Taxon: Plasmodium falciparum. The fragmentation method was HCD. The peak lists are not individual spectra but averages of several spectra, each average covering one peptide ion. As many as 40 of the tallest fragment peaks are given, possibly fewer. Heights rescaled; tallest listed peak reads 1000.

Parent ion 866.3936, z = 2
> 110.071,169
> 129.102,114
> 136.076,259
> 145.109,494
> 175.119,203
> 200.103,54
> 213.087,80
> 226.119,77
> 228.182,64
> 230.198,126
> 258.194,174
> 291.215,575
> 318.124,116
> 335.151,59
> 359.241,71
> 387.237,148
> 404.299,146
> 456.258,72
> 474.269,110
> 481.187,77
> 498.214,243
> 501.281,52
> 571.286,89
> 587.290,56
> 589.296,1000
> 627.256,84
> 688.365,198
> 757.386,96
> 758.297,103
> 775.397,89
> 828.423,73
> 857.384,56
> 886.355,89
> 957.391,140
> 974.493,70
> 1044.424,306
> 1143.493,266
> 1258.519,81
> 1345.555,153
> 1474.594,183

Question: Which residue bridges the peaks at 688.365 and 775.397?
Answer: A gap of 87.032 fits serine (S), residue mass 87.032.

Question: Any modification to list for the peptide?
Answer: Yes. What should be reported: an iTRAQ 4-plex tag on the N-terminus and carbamidomethylation on C12.

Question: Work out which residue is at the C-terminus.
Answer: The residue is arginine (R).

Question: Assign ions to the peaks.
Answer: y1 175.119; y2 335.151; y3 498.214; y4 627.256; y5 758.297; y6 886.355; y7 957.391; y8 1044.424; y9 1143.493; y10 1258.519; y11 1345.555; y12 1474.594; b1 258.194; b2 387.237; b3 474.269; b4 589.296; b5 688.365; b6 775.397; b8 974.493; y2-NH3 318.124; y3-NH3 481.187; b3-H2O 456.258; b4-H2O 571.286; b6-H2O 757.386; b7-H2O 828.423; a1 230.198; a2 359.241; parent-H2O++ 857.384; internal AQ 200.103; imm Y 136.076; cleaved tag 145.109

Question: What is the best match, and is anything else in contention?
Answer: [iTRAQ4plex]-LESDVSAQMEYC[Carbamidomethyl]R
Certainty: 99%

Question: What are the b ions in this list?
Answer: b1, b2, b3, b4, b5, b6 and b8.